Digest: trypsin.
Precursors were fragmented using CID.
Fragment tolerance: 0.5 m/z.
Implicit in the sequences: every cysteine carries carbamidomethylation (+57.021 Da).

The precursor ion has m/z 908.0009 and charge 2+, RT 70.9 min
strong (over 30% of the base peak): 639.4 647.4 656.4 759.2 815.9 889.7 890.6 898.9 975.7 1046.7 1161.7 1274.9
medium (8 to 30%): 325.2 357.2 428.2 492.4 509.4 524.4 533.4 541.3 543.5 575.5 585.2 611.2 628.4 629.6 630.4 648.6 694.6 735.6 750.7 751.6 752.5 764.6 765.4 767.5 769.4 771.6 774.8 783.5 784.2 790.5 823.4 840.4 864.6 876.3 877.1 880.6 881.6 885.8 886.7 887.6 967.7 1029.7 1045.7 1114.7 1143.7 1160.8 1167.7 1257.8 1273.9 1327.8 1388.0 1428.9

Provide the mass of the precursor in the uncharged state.
(m/z − 1.00728) × 2 = 1813.987 Da.

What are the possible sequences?
LANEILDAANNTGGAVK[Label:13C(6)15N(2)]K[Label:13C(6)15N(2)]
Confidence: 99%
Close rivals: none

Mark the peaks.
| m/z | ion |
|---|---|
| 1274.9 | y13 |
| 1161.7 | y12 |
| 1046.7 | y11 |
| 975.7 | y10 |
| 898.9 | precursor-H2O^2+ |
| 759.2 | y15^2+ |
| 815.9 | y16^2+ |
| 428.2 | b4 |
| 1388.0 | y14 |
| 541.3 | b5 |
| 840.4 | b8 |
| 769.4 | b7 |
| 1143.7 | y12-H2O |
| 694.6 | y14^2+ |
| 1257.8 | y13-NH3 |
| 524.4 | b5-NH3 |
| 575.5 | y6 |
| 790.5 | y8 |

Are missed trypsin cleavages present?
There are none.

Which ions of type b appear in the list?
b4, b5, b7 and b8.